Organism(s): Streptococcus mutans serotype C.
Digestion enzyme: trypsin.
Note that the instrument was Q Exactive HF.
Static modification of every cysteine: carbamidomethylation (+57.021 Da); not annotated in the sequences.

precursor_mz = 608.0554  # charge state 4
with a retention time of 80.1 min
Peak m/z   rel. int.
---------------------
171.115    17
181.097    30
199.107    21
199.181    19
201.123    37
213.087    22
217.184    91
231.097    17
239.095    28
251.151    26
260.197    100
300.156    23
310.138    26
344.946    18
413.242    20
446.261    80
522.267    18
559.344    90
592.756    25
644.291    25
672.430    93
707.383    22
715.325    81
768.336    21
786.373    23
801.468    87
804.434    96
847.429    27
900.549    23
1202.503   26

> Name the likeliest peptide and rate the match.
  KQEEEAATEADPTEVELLADIK, 99%

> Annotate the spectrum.
| m/z | ion |
|---|---|
| 171.115 | int(PT-CO) |
| 181.097 | int(PT-H2O) |
| 199.107 | int(PT) |
| 213.087 | int(DP) |
| 231.097 | int(TE) |
| 260.197 | y2 |
| 300.156 | int(LAD) |
| 413.242 | int(LLAD) |
| 446.261 | y4 |
| 559.344 | y5 |
| 592.756 | b11-H2O++ |
| 644.291 | b5 |
| 672.430 | y6 |
| 707.383 | y13++ |
| 715.325 | b6 |
| 786.373 | b7 |
| 801.468 | y7 |
| 900.549 | y8 |
| 1202.503 | b11 |

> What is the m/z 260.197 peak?
The peak at m/z 260.197 is the ion y2, which here means the last 2 residues (IK), charge 1+.

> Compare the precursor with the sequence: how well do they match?
The error is +2.8 ppm relative to the theoretical m/z of 608.0537.